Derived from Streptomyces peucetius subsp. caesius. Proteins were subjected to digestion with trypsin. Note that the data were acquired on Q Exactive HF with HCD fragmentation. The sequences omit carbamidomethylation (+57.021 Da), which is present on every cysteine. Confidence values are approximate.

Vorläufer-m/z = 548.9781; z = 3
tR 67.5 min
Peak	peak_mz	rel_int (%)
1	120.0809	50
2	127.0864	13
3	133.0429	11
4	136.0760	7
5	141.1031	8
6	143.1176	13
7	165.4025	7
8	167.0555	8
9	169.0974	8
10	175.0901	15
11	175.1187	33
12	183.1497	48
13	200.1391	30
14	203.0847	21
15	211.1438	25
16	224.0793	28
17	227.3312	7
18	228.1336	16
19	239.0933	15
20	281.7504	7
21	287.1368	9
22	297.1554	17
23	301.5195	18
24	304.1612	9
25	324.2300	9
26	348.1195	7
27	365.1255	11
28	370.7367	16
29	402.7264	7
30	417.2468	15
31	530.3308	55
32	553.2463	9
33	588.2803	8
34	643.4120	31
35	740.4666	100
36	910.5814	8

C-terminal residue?
Arginine [R].

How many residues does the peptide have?
Length: 14 residues.

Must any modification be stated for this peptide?
None.

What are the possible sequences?
NLSLCFGLPLLLER
ID confidence: 99%

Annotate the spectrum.
740.47: y6
530.33: y4
120.08: F immonium
183.15: int. LP-CO
175.12: y1
643.41: y5
200.14: a2
211.14: int. LP
297.16: b3-H2O
370.74: y6 2+
228.13: b2
417.25: y3
365.13: int. CFG
133.04: C(cam) immonium
304.16: y2
287.14: y2-NH3
324.23: int. LPL
588.28: b5

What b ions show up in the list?
b2 and b5.

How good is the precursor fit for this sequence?
Compared with the calculated m/z (548.9762), the error amounts to +3.4 ppm.